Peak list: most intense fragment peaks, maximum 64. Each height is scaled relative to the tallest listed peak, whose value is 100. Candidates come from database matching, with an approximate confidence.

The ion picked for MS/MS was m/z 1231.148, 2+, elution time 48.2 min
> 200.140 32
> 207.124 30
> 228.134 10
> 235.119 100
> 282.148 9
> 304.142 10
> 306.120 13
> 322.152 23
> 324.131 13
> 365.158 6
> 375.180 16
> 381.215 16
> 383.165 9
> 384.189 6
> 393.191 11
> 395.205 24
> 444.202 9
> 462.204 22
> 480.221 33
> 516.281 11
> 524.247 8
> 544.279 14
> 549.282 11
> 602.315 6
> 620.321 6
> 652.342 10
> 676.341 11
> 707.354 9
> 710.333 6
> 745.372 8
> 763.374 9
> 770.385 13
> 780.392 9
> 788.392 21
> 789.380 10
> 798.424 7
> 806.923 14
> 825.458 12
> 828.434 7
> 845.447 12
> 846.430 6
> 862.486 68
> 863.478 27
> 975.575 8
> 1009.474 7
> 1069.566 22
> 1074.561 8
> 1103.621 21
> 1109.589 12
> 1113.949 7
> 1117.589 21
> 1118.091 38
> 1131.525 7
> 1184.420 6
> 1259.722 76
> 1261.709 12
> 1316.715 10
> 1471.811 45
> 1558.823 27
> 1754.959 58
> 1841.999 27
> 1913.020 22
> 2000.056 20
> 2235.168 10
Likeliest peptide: (+57.02)-GIPHSASPVSPDGVQIPLKEYGR
Est. probability: 0.65
Other contenders: none of these [0.35]
Fragment matches: 235.119 is int. PH, 1259.722 is y11, 862.486 is y7, 1754.959 is y16, 1471.811 is y13, 1118.091 is y21^2+ 13C, 480.221 is int. PHSAS, 200.140 is a2, 207.124 is int. PH-CO, 1558.823 is y14, 1841.999 is y17, 395.205 is y3, 322.152 is int. PHS, 1069.566 is b11-H2O, 1913.020 is y18, 1117.589 is y21^2+, 1103.621 is y9, 2000.056 is y19, 381.215 is int. PVSP, 544.279 is b11^2+, 845.447 is y7-NH3, 549.282 is b5, 393.191 is int. PHSA, 652.342 is y5, 228.134 is b2, 304.142 is int. PHS-H2O, 707.354 is b7, 524.247 is y4, 975.575 is y8, 620.321 is b6, 602.315 is b6-H2O

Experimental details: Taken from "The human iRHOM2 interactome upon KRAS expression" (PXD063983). Sample source (organism): Homo sapiens. Sample conditions: material: cells (anti-HA immunoprecipitate); genotype: HA-iRhom2 wild type; treatment: KRAS G12V expression; medium: DMEM high glucose with 10% FBS; extract: anti-HA pull-down, on-bead tryptic digest. Protein cleavage by trypsin. For these measurements the instrument was Q Exactive and fragmentation was done by HCD.